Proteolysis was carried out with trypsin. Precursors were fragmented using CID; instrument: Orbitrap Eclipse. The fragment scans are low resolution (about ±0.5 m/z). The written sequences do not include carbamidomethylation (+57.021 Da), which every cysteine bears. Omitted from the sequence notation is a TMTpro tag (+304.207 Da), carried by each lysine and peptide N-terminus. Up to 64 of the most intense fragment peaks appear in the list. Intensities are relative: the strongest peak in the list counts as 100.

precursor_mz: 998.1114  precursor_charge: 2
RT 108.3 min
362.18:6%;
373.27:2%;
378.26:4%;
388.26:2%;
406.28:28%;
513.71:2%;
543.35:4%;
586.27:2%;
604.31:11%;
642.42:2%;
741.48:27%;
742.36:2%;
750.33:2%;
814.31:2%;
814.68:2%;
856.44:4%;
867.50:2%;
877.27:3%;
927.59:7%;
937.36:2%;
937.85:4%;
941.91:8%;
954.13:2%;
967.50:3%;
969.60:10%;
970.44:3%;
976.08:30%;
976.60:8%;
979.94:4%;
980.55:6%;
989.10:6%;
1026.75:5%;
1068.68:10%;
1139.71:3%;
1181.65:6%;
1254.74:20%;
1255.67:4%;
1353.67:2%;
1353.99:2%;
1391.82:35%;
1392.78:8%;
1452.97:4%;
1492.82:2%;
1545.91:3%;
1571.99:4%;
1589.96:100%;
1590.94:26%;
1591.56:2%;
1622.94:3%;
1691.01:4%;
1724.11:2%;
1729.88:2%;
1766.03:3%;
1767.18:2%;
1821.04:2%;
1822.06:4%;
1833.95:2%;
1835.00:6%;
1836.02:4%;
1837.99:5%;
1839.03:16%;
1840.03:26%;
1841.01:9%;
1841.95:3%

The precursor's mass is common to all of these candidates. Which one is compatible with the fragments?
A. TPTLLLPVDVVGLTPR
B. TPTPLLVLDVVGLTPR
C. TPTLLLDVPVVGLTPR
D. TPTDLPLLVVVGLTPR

B = TPTPLLVLDVVGLTPR.

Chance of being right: 99%
Marked peaks:
y15	1589.96
y13	1391.82
b1	406.28
y7	741.48
y15 M+1	1590.94
b9	1254.74
b3	604.31
y9	969.60
y10	1068.68
y13 M+1	1392.78
b6	927.59
y11	1181.65
parent-H2O++	989.10
b7	1026.75
y8	856.44
y15-H2O	1571.99
b9 M+1	1255.67
a1	378.26
y5	543.35
b11	1452.97
b8	1139.71
b13	1622.94
y9 M+1	970.44
b5	814.68
b3-H2O	586.27
y7 M+1	742.36
b10	1353.99
y6	642.42
y3	373.27
b14	1724.11
b15	1821.04